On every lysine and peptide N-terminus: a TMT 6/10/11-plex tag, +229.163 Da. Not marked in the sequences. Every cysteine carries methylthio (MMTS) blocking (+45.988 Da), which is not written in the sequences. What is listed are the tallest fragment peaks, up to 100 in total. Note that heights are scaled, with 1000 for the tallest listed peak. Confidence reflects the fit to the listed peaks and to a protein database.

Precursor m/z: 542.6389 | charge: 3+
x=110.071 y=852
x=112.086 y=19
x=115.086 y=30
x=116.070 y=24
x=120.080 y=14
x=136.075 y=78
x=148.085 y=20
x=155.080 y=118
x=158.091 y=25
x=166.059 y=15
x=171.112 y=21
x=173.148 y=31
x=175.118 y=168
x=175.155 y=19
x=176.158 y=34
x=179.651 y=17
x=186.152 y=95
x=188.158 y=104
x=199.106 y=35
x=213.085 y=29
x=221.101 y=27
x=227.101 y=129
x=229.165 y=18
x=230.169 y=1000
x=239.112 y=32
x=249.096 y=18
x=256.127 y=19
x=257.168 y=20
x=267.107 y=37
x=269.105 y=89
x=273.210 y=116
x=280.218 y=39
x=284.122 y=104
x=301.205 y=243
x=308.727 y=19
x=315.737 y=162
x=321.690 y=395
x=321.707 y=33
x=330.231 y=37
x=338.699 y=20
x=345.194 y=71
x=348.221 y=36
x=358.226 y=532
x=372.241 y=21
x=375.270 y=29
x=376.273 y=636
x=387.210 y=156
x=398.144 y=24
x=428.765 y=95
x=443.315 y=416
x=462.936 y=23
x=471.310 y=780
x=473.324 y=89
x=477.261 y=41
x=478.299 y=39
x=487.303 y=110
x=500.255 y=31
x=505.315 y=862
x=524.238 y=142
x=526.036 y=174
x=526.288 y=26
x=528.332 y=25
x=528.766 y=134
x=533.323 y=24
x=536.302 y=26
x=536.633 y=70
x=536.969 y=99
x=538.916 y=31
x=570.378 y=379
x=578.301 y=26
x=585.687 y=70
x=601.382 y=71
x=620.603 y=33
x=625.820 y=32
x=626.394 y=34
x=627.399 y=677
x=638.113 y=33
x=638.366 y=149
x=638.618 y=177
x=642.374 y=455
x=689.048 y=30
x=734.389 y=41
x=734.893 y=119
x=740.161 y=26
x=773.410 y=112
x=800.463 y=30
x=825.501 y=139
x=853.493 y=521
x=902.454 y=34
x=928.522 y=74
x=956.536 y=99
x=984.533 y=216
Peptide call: AGLVGPEMHEK
Probability correct: 99%
Mods: only the fixed ones | Formula: C66[13C]8H122N16[15N]2O20S | Mass error: -3.9 ppm | Bond coverage: 10 of 10 | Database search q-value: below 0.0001 | Neutral mass: 1624.895 Da | Residues whose order the peaks leave open: none
Assigned peaks: [(230.17, "cleaved tag"), (505.32, "y2+"), (110.07, "Imm-H"), (471.31, "b3+"), (627.40, "b5+"), (376.27, "y1+"), (358.23, "b2+"), (853.49, "b7+"), (642.37, "y3+"), (443.32, "a3+"), (321.69, "y3++"), (570.38, "b4+"), (301.21, "b1+"), (984.53, "b8+"), (387.21, "y4++"), (825.50, "a7+"), (528.77, "y7++"), (227.10, "int(PE)"), (155.08, "int(GP)"), (273.21, "a1+"), (773.41, "y4+"), (487.30, "y2-H2O+"), (284.12, "int(GPE)"), (956.54, "a8+"), (536.97, "prec-H2O+++ iso1"), (269.11, "int(MH)"), (536.63, "prec-H2O+++"), (330.23, "a2+"), (267.11, "int(HE)"), (199.11, "int(PE-CO)"), (902.45, "y5+"), (625.82, "b10++"), (239.11, "int(HE-CO)"), (500.26, "y6++"), (578.30, "y8++"), (398.14, "int(EMH)"), (171.11, "int(GL)"), (249.10, "int(HE-H2O)")]

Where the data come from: The study covers Mus musculus and Rattus norvegicus. Proteolytic enzyme: trypsin. The measurements were made on Q Exactive HF.